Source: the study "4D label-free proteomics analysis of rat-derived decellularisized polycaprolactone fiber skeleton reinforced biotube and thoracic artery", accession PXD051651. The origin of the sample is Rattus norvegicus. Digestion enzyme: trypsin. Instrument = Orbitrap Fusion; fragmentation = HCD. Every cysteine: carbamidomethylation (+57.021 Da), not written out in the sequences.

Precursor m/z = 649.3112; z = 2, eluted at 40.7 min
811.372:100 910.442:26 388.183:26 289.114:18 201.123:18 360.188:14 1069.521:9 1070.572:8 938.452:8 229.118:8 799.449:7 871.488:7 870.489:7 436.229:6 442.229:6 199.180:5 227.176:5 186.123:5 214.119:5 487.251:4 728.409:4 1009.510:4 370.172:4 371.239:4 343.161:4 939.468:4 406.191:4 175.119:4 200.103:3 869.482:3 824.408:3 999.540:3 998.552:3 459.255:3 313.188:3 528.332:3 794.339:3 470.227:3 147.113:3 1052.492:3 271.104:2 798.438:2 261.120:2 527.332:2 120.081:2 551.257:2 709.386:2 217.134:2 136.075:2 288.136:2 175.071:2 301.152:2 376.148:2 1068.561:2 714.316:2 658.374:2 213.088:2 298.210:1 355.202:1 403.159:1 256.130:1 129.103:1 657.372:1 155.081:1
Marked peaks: 175.119 -> y1, 436.229 -> y3, 551.257 -> y4, 714.316 -> y5, 811.372 -> y6, 406.191 -> y6++, 910.442 -> y7, 1009.510 -> y8, 175.071 -> b2, 289.114 -> b3, 388.183 -> b4, 487.251 -> b5, 794.339 -> y6-NH3, 271.104 -> b3-H2O, 370.172 -> b4-H2O, 470.227 -> b5-NH3, 261.120 -> a3, 360.188 -> a4, 459.255 -> a5, 186.123 -> internal NV-CO, 214.119 -> internal NV, 301.152 -> internal SNV, 313.188 -> internal NVV, 376.148 -> internal PYD, 120.081 -> imm. F, 136.075 -> imm. Y
Interpretation: SSNVVPYDFNR 99%
PTMs: none
Elemental formula: C57H84N16O19
Calculated monoisotopic mass: 1296.6099 Da
Matched intensity: 62%
Backbone bonds with an ion: 8 of 10
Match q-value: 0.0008
Observed mass: 1296.608 Da
Residues whose order the peaks leave open: F9-N10
Another precursor seems to contribute: ILAQAAAEGVPVR (2+, m/z 647.88): 227.176 -> b2, 298.210 -> b3, 371.239 -> y3, 527.332 -> y5, 869.482 -> y9